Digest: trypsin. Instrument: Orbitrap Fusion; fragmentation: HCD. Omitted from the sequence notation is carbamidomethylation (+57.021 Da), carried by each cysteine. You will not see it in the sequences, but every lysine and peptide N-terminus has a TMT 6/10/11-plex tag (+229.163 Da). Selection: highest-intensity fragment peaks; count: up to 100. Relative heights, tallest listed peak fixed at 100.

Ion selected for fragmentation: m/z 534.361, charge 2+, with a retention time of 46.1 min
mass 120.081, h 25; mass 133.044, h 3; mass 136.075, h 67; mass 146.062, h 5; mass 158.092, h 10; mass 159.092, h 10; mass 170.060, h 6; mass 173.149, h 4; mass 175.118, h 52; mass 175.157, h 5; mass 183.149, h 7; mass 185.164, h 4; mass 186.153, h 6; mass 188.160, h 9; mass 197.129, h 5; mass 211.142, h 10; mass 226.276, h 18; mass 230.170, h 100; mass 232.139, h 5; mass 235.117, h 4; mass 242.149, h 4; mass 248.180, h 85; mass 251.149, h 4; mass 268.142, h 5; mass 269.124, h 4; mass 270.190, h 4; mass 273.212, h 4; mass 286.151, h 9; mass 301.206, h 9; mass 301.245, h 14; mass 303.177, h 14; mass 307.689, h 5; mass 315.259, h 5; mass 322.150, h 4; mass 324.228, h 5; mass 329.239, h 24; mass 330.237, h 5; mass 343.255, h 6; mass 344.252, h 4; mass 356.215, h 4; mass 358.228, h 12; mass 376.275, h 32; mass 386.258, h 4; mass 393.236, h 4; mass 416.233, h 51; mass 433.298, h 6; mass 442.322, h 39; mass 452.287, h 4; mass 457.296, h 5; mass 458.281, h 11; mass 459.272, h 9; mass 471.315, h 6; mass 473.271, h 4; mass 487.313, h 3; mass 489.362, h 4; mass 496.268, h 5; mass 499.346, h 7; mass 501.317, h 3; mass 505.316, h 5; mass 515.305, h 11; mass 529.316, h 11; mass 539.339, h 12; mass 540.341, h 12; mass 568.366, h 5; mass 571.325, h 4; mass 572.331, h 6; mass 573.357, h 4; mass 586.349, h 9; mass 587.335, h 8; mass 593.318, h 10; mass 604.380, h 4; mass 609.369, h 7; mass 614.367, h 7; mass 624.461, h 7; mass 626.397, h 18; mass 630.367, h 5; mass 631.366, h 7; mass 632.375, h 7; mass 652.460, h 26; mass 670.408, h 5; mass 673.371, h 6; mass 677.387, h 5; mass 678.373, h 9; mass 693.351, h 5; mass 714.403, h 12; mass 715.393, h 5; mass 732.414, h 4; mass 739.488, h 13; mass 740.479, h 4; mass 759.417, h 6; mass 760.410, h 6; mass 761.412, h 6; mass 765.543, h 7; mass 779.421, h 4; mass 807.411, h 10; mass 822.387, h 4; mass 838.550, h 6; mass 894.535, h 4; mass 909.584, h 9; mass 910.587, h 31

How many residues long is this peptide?
7 residues long.

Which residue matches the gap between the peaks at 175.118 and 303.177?
gap=128.059; residue=glutamine (Q); residue mass=128.059

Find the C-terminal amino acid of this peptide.
The residue is arginine (R).

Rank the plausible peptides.
VLPIIQR 0.90

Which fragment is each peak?
- y1, 175.118
- y2, 303.177
- y5, 626.397
- y6, 739.488
- b1, 329.239
- b2, 442.322
- b4, 652.460
- b5, 765.543
- y1-NH3, 158.092
- y2-NH3, 286.151
- y5-NH3, 609.369
- a1, 301.245
- a4, 624.461
- LPI internal, 324.228
- PIIQ internal, 452.287
- intact tag, 230.170

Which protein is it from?
Histone-lysine N-methyltransferase SETD2 (SETD2, Q9BYW2), residues 1820 to 1826.

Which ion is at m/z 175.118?
At m/z 175.118 the ion is y1, which denotes the last residue (R), charge 1+.

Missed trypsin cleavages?
Count: 0.

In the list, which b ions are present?
b1, b2, b4 and b5.